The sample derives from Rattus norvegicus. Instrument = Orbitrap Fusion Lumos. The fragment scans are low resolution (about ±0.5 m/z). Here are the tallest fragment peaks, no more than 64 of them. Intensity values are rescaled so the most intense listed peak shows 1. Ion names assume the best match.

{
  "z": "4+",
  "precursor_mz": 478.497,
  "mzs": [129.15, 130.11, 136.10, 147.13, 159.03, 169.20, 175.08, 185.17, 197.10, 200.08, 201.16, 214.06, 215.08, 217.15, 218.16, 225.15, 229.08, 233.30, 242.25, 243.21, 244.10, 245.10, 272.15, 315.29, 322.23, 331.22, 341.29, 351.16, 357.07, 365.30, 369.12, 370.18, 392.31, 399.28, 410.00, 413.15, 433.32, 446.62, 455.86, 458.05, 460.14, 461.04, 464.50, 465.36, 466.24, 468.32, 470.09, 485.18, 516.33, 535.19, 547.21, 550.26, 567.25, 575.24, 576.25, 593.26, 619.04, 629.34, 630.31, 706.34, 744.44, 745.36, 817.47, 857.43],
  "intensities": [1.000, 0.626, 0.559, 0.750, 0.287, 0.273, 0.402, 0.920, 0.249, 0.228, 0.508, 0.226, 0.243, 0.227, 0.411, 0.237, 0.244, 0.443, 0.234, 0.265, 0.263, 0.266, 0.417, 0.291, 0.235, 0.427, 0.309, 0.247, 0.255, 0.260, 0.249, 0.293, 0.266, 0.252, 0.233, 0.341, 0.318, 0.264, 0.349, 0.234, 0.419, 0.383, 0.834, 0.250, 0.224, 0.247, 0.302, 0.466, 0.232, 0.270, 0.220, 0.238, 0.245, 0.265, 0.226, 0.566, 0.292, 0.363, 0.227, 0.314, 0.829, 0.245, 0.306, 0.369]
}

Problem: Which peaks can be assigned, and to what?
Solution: 136.10 (Imm-Y), 147.13 (y(1)+), 159.03 (Imm-W), 200.08 (y(2)-H2O+), 218.16 (y(2)+), 315.29 (b(2)+), 331.22 (y(3)+), 460.14 (y(4)+), 575.24 (y(5)+ or b(4)-H2O+), 593.26 (b(4)+), 706.34 (b(5)+), 817.47 (y(7)+)

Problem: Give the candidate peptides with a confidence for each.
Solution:
1. KWYDLM[Oxidation]IQNKDELAK, 99%

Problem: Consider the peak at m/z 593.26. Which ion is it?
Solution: m/z 593.26 represents b(4)+, namely the first 4 residues (KWYD), charge 1+.